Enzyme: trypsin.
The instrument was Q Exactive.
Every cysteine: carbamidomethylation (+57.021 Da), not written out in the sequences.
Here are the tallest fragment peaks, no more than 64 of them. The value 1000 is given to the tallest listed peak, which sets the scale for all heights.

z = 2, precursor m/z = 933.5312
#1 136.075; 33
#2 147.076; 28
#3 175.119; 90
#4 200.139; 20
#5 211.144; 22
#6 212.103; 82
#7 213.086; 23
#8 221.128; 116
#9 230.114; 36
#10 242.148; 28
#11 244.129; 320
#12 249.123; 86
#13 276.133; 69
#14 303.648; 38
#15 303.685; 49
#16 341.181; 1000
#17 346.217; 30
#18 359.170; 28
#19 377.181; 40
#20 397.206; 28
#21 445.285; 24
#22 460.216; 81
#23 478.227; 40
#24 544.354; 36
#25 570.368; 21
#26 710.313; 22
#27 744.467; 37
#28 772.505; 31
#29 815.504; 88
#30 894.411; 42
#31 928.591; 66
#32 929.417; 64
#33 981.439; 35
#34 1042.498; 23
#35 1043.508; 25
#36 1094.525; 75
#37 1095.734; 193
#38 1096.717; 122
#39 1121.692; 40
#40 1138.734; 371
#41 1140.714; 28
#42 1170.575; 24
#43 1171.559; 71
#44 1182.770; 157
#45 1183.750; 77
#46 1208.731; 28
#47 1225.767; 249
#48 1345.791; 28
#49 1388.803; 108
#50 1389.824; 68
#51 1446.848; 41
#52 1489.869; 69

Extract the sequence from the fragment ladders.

The 2+ precursor at m/z 933.5312 corresponds to a neutral mass of 1865.048 Da.

y series, C-terminal residue first, counted from water plus a proton (19.018):
y1 175.119: +156.101 = R
y2 346.217: +171.098 = K(+43.01)
y3 445.285: +99.068 = V
y4 544.354: +99.069 = V
y6 744.467: +200.113 = a gap, perhaps L/I + S, or T + V
y7 815.504: +71.037 = A
y8 928.591: +113.087 = L/I
y10 1138.734: +210.143 = a gap, perhaps L/I + P
y11 1225.767: +87.033 = S
y13 1489.869: +264.102 = a gap, perhaps T + Y
Spacing between the final y ion and MH+: 376.19 = a gap that this step does not resolve

The b series goes from the N-terminus, and its starting value is a proton (1.007):
b2 249.123: +248.116 = a gap, perhaps F + T
b3 377.181: +128.058 = Q
b4 478.227: +101.046 = T

The complement of y 1225.767 lies 163.07 from b 478.227: Y

Result: [248.116 Da]QTYS[210.143 Da]LA[200.113 Da]VVK[+43.0058]R, incomplete where a mass is shown. L = Leu or Ile.

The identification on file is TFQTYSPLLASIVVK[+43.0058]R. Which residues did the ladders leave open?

248.116 Da is TF, whose residues add up to 248.116.
210.143 Da is PL, whose residues add up to 210.137.
200.113 Da is SI, whose residues add up to 200.116.
Its calculated mass is 1865.041 Da, and the precursor gives 1865.048.

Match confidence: 90%
Interpreted peaks:
- y1 +R, 175.119
- y2 +K[+43.0058], 346.217
- y3 +V, 445.285
- y4 +V, 544.354
- y6 +SI, 744.467
- y7 +A, 815.504
- y8 +L, 928.591
- y10 +PL, 1138.734
- y11 +S, 1225.767
- y12 +Y, 1388.803
- y13 +T, 1489.869
- b2 +TF, 249.123
- b3 +Q, 377.181
- b4 +T, 478.227
- y10-NH3, 1121.692
- y11-NH3, 1208.731
- b3-H2O, 359.170
- b4-H2O, 460.216
- b6-H2O, 710.313
- a2, 221.128
- imm Y, 136.075